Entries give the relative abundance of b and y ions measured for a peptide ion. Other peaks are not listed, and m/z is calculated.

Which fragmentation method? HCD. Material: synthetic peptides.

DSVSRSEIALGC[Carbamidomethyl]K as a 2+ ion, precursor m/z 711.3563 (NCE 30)
147.11  43% "y1", 203.07  6% "b2"
302.13  2% "b3", 307.14  51% "y2"
364.16  100% "y3", 437.72  4% "b8^2+"
473.24  9% "b9^2+", 477.25  42% "y4"
517.28  1% "y9^2+", 529.78  3% "b10^2+"
545.27  7% "b5", 548.29  32% "y5"
558.29  4% "b11^2+", 560.79  5% "y10^2+"
610.33  5% "y11^2+", 632.30  2% "b6"
653.84  95% "y12^2+", 661.37  12% "y6"
761.34  31% "b7", 790.41  2% "y7"
874.43  29% "b8", 877.44  8% "y8"
945.46  56% "b9", 1033.55  1% "y9"
1058.55  51% "b10", 1115.57  40% "b11"
1120.58  5% "y10", 1275.60  15% "b12"

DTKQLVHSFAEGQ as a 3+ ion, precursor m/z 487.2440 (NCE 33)
147.08  100% "y1", 173.09  2% "b3^2+"
204.10  49% "y2", 217.08  15% "b2"
345.18  8% "b3", 411.73  30% "b7^2+"
455.24  52% "b8^2+", 473.24  12% "b4"
528.78  29% "b9^2+", 564.30  43% "b10^2+"
586.32  8% "b5", 628.82  14% "b11^2+"
657.33  13% "b12^2+", 685.39  10% "b6"
822.45  9% "b7", 909.48  4% "b8"
1056.55  3% "b9", 1127.58  2% "b10"

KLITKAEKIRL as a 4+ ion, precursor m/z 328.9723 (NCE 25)
132.10  7% "y1", 201.15  6% "y3^2+"
242.19  8% "b2", 265.19  5% "y4^2+"
286.52  4% "y7^3+", 288.20  37% "y2"
320.21  32% "y8^3+", 329.72  9% "y5^2+"
355.27  4% "b3", 357.90  12% "y9^3+"
365.23  57% "y6^2+", 392.75  9% "b7^2+"
394.60  3% "b10^3+", 395.60  28% "y10^3+"
401.29  42% "y3", 429.28  24% "y7^2+"
456.32  4% "b4", 456.80  4% "b8^2+"
479.81  100% "y8^2+", 529.38  18% "y4"
536.35  49% "y9^2+", 658.42  8% "y5"
729.46  29% "y6"

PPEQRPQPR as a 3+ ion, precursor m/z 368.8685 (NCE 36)
175.12  21% "y1", 249.15  3% "y4^2+"
272.17  20% "y2", 391.23  50% "y6^2+"
455.75  24% "y7^2+", 497.28  59% "y4"
504.27  100% "y8^2+"

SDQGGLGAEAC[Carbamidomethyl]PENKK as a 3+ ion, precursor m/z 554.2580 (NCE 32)
147.11  38% "y1", 203.07  46% "b2"
275.21  11% "y2", 389.25  16% "y3"
488.23  15% "y8^2+", 523.75  24% "y9^2+"
552.26  100% "y10^2+", 608.80  24% "y11^2+"
615.35  69% "y5", 637.31  64% "y12^2+"
665.82  88% "y13^2+", 729.85  20% "y14^2+"
775.38  39% "y6", 846.41  31% "y7"
975.46  15% "y8", 1103.52  17% "y10"

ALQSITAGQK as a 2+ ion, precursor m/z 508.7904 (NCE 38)
147.11  26% "y1", 185.13  37% "b2"
252.64  2% "y5^2+", 275.17  12% "y2"
309.18  2% "y6^2+", 313.19  9% "b3"
332.19  73% "y3", 400.22  4% "b4"
403.23  69% "y4", 504.28  100% "y5"
617.36  31% "y6", 704.39  91% "y7"
832.45  28% "y8"

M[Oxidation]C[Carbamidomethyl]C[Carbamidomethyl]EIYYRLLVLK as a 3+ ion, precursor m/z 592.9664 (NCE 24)
147.11  22% "y1", 260.20  10% "y2"
308.07  16% "b2", 359.27  4% "y3"
371.27  3% "y6^2+", 452.80  9% "y7^2+"
468.10  4% "b3", 472.35  2% "y4"
534.33  34% "y8^2+", 585.43  2% "y5"
590.88  25% "y9^2+", 596.73  5% "b8^2+"
597.15  5% "b4", 653.27  9% "b9^2+"
655.40  49% "y10^2+", 709.82  17% "b10^2+"
710.23  3% "b5", 735.41  100% "y11^2+"
759.35  17% "b11^2+", 815.43  38% "y12^2+"
1517.69  2% "b11"

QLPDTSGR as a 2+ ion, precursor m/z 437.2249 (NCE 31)
175.12  3% "y1", 232.14  1% "y2"
242.15  5% "b2", 316.65  29% "y6^2+"
319.17  4% "y3", 339.20  1% "b3"
373.20  1% "y7^2+", 420.22  37% "y4"
535.25  21% "y5", 632.30  100% "y6"
745.38  2% "y7"